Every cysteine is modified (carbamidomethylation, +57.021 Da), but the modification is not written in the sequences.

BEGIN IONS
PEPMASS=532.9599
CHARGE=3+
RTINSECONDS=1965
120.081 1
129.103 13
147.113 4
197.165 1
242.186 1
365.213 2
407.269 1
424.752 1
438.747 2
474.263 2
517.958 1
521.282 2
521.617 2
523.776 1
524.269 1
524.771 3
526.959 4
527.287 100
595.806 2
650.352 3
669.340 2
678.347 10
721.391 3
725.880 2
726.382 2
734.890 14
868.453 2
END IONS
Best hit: KITKEEFANEFLK
Match probability: 0.99
Could also be: none in contention
Modifications: none
Chemical formula: C74H117N17O22
Calculated monoisotopic mass: 1595.8559 Da
Precursor error: +1.2 ppm
Intensity explained: 93%
Neutral mass: 1595.858 Da
Residues the ladder does not order: T3-E6, N9-E10
Annotation: {"prec-NH3 3+": 527.287, "y12 2+": 734.890, "y1-H2O": 129.103, "y11 2+": 678.347, "prec-H2O 3+": 526.959, "y1": 147.113, "y6": 721.391, "y5": 650.352, "b7 2+": 438.747, "y12-NH3 2+": 726.382, "b11 2+": 669.340, "b6 2+": 365.213, "y7": 868.453, "b8 2+": 474.263, "b12 2+": 725.880, "b10 2+": 595.806, "y3": 407.269, "b2": 242.186, "imm. F": 120.081}

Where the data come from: Recorded for this sample: run type: standard. The fragmentation method was HCD. The peptides are synthetic standards.